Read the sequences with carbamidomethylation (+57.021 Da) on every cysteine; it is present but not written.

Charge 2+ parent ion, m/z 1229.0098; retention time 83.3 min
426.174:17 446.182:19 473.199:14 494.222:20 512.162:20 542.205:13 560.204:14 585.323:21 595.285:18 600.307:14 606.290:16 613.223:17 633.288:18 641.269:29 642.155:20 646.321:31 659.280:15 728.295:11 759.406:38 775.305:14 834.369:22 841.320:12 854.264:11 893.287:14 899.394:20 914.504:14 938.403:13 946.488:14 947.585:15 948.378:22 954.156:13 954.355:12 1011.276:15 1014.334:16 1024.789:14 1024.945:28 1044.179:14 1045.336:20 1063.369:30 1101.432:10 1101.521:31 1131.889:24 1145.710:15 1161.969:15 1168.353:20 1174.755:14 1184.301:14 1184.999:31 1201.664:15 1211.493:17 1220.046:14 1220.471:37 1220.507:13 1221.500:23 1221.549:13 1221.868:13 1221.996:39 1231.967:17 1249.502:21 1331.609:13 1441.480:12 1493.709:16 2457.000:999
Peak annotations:
- y5, 646.32
- y6, 759.41
- b5, 560.20
- b6, 659.28
- b9, 1063.37
- b5-H2O, 542.21
- b6-H2O, 641.27
- p-NH3++, 1220.51
- p, 2457.00
Suggested sequence: GSWNDVDCEGYNDWLCEIPK (prob. 0.90)
Formula: C106H149N27O37S2
Calculated mass: 2456.0049 Da
Precursor mass error: +0.1 ppm
Intensity explained: 55%
Cleavages seen: 5 of 19
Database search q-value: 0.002
Precursor neutral mass: 2456.005 Da

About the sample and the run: Proteins were proteolysed with trypsin. Run on timsTOF Pro.